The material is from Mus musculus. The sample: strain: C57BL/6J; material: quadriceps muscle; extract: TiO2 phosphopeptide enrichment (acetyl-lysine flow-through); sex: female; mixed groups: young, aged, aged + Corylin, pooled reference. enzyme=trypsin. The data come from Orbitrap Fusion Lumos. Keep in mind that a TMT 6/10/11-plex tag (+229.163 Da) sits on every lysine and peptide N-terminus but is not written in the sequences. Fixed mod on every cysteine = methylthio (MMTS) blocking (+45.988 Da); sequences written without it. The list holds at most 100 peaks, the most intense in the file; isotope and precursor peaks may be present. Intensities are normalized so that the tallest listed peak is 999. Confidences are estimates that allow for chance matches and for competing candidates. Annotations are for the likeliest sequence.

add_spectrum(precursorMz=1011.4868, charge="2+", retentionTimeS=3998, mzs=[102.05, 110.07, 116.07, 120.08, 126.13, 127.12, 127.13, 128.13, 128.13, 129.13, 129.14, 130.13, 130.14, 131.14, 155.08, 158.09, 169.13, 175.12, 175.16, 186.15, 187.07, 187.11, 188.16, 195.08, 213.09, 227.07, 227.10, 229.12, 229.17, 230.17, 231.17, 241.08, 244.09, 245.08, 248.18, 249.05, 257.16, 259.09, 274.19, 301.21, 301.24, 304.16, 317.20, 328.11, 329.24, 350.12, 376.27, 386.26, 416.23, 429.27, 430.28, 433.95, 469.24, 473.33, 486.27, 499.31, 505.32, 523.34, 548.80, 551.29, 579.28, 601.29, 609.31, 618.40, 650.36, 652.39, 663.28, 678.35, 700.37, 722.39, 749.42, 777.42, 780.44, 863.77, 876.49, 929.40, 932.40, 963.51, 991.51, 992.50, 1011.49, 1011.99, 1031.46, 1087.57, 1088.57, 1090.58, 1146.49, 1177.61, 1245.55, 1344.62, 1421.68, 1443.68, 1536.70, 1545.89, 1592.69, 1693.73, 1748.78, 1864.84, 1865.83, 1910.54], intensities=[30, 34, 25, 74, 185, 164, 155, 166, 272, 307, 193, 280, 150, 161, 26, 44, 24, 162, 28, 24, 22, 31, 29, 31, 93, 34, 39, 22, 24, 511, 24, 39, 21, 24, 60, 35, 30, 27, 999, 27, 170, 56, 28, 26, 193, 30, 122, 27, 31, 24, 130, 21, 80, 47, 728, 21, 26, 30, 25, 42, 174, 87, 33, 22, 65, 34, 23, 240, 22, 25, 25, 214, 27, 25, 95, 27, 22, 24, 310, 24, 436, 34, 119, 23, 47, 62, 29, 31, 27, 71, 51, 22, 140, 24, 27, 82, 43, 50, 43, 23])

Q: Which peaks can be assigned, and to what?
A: 175.12 is y1 +R, 274.19 is y2 +V, 486.27 is y4 +PD, 601.29 is y5 +D, 932.40 is y8 +SED, 1031.46 is y9 +V, 1146.49 is y10 +D, 1245.55 is y11 +V, 1344.62 is y12 +V, 1443.68 is y13 +V, 1592.69 is y14 +C, 1693.73 is y15 +T, 329.24 is b1 +V, 430.28 is b2 +T, 579.28 is b3 +C, 678.35 is b4 +V, 777.42 is b5 +V, 876.49 is b6 +V, 991.51 is b7 +D, 1090.58 is b8 +V, 1177.61 is b9 +S, 1421.68 is b11 +ED, 1536.70 is b12 +D, 1748.78 is b14 +PD, 158.09 is y1-NH3, 257.16 is y2-NH3, 469.24 is y4-NH3, 301.24 is a1, 551.29 is a3, 650.36 is a4, 749.42 is a5, 1011.49 is precursor^2, 187.11 is internal VS, 213.09 is internal DP, 227.07 is internal ED-H2O, 245.08 is internal ED, 328.11 is internal DDP, 350.12 is internal TCV, 102.05 is imm(E), 230.17 is cleaved tag, 126.13 is reporter, 127.12 is reporter, 127.13 is reporter, 128.13 is reporter, 128.13 is reporter, 129.13 is reporter, 129.14 is reporter, 130.13 is reporter, 130.14 is reporter, 131.14 is reporter, 231.17 is cleaved tag iso1, 1011.99 is precursor^2 iso1

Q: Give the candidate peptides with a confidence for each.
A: VTCVVVDVSEDDPDVR (0.99)

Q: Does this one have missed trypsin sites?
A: Zero.

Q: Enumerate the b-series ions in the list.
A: b1, b2, b3, b4, b5, b6, b7, b8, b9, b11, b12 and b14.